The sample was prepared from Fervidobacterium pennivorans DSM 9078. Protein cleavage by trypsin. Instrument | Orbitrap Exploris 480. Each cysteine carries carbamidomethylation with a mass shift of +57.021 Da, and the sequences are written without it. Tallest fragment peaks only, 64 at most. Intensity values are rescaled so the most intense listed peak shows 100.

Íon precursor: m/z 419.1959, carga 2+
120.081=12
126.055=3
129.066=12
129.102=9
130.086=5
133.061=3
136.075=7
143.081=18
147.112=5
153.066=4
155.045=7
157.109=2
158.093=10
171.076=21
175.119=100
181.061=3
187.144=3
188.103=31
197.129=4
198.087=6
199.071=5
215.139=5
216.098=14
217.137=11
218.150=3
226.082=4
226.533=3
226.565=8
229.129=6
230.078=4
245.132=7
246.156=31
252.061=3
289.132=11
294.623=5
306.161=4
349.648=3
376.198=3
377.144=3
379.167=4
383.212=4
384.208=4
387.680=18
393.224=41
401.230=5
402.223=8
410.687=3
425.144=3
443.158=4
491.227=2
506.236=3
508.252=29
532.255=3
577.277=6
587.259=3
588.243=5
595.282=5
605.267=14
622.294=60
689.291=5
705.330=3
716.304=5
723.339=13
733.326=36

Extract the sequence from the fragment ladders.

The precursor at m/z 419.1959 with charge 2+ has a neutral mass of 836.377 Da.

Take water plus a proton (19.018) as the start and read the y series from the C-terminus:
y1 175.119: +156.101 = R
y2 246.156: +71.037 = A
y3 393.224: +147.068 = F
y4 508.252: +115.028 = D
y5 622.294: +114.042 = N
y6 723.339: +101.045 = T
Interval from the last y ion to the full peptide (MH+): 114.05 = N

Answer: the peptide is NTNDFAR, with calculated mass 836.378 Da.

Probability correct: 99%
Fragment assignments:
mz,ion
120.081,imm F
157.109,y1-H2O
158.093,y1-NH3
175.119,y1
188.103,a2
198.087,b2-H2O
199.071,b2-NH3
216.098,b2
229.129,y2-NH3
230.078,internal ND
246.156,y2
376.198,y3-NH3
377.144,internal NDF
393.224,y3
410.687,precursor-NH3(2+)
491.227,y4-NH3
508.252,y4
605.267,y5-NH3
622.294,y5
705.330,y6-H2O
723.339,y6